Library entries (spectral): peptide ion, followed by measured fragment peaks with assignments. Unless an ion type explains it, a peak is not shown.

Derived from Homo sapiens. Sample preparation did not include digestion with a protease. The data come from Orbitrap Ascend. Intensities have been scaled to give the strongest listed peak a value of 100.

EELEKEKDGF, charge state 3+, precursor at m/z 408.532
120.081 87 Imm-F
166.086 26 y1
223.108 12 y2
241.082 14 b2-H2O
362.187 7 y6²⁺
426.708 8 y7²⁺
466.229 13 y4
483.251 17 y8²⁺
520.751 9 b9-H2O²⁺
577.260 10 y5-H2O
595.272 42 y5
706.341 18 y6-NH3
723.366 25 y6
834.398 100 y7-H2O
852.409 12 y7
1076.523 20 y9-H2O
P(correct): 0.99

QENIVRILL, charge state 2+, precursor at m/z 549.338
132.102 17 y1
230.114 13 a2
240.098 15 b2-H2O
241.083 19 b2-NH3
355.125 28 b3-NH3
361.702 21 b6-H2O²⁺
468.210 8 b4-NH3
483.791 10 b8²⁺
514.374 31 y4
613.440 83 y5
723.378 20 b6-NH3
726.524 22 y6
836.462 49 b7-NH3
840.567 100 y7
853.499 9 b7
948.563 40 b8-H2O
949.548 22 b8-NH3
969.611 16 y8
P(correct): 0.99

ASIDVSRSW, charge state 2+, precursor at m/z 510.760
159.077 8 b2
159.092 6 Imm-W
205.097 9 y1
486.256 6 b5
535.262 34 y4
634.332 40 y5
749.359 100 y6
862.445 14 y7
P(correct): 0.99